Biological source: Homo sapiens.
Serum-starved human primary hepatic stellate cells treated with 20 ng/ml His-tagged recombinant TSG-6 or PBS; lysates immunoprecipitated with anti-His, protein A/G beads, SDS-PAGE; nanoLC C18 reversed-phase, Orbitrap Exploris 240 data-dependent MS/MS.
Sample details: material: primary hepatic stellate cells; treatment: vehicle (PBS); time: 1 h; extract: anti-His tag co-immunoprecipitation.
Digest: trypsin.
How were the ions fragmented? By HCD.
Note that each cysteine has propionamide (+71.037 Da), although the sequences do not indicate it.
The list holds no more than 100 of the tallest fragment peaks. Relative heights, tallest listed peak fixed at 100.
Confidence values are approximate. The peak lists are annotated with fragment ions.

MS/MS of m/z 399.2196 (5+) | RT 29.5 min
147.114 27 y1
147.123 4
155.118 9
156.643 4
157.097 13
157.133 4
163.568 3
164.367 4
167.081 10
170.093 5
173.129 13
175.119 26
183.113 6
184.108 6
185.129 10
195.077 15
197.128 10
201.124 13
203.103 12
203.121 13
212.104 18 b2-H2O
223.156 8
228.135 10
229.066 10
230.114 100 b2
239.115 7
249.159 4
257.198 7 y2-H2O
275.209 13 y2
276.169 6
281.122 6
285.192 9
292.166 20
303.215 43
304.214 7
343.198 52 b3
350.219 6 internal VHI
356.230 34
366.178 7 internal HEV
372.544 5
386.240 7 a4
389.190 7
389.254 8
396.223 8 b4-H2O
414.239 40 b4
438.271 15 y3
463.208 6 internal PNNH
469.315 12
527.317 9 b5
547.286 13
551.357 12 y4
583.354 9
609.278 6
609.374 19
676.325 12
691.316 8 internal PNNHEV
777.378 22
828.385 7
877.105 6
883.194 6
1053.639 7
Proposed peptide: TQIALSPNNHEVHIYKK, confident, 99%
Modifications: none; Calculated mass: 1991.0589 Da; Mass error: +1.4 ppm; Share of listed intensity explained: 41%; Bonds covered: 8 of 16; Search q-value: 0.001; Source protein: Actin-related protein 2/3 complex subunit 1A (ARPC1A, Q92747); Protein positions: 21-37; Neutral mass: 1991.062 Da